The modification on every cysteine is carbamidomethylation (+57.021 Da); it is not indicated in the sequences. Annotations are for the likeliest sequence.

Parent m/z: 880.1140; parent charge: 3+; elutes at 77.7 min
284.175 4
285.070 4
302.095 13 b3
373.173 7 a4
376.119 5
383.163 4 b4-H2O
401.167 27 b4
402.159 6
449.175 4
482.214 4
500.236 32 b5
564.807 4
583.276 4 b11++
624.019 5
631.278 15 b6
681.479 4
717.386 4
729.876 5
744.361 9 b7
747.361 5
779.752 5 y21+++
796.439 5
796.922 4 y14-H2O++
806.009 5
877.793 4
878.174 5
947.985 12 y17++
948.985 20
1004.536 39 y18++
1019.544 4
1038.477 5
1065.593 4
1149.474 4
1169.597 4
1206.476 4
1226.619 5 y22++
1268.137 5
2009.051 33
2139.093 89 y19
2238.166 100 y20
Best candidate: DADVVMLGNLHPLVQSSVLDQMEK
Match probability: 90%
Elemental formula: C113H188N30O38S2
Theoretical neutral mass: 2637.3142 Da
Explained intensity: 70%
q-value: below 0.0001
From protein: Sugar or nucleoside kinase, ribokinase family (SAMN05444388_101810, A0A1M5HDD8)
Position in protein: 117-140
Neutral mass: 2637.320 Da
Order not fixed by the main ion series: D1-A2, G8-H11, P12-K24

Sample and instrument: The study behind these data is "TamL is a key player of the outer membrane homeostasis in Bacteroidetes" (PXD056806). Organism(s): Flavobacterium johnsoniae. Sample details: medium: CYE medium. Proteins were subjected to digestion with trypsin. Measurements were performed with timsTOF Pro as the instrument.